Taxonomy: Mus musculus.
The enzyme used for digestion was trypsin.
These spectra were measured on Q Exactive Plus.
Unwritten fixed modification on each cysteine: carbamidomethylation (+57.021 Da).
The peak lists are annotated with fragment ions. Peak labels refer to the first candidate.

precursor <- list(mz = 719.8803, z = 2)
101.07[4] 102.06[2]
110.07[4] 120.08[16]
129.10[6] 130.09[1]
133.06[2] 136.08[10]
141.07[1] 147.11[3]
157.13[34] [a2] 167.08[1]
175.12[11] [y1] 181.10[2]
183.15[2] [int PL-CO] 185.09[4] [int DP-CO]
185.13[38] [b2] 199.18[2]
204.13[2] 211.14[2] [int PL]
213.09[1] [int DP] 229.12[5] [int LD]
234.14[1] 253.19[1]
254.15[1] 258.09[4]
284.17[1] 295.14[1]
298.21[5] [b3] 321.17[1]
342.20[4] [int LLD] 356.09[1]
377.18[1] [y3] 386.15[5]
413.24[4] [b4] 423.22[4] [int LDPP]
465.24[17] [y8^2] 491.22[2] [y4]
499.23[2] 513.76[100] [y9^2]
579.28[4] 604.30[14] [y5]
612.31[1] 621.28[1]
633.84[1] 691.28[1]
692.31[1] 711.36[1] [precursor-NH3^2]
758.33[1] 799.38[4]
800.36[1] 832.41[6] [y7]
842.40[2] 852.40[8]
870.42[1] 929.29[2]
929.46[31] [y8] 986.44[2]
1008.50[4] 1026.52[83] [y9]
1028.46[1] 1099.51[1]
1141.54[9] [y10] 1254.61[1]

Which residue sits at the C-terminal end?
Arginine, i.e. R.

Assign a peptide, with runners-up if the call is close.
1) ALLDPPLDLNSDR | almost certain, 99%

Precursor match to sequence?
Referenced to the computed m/z of 719.8805, the error is -0.2 ppm.

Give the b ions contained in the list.
b2, b3 and b4.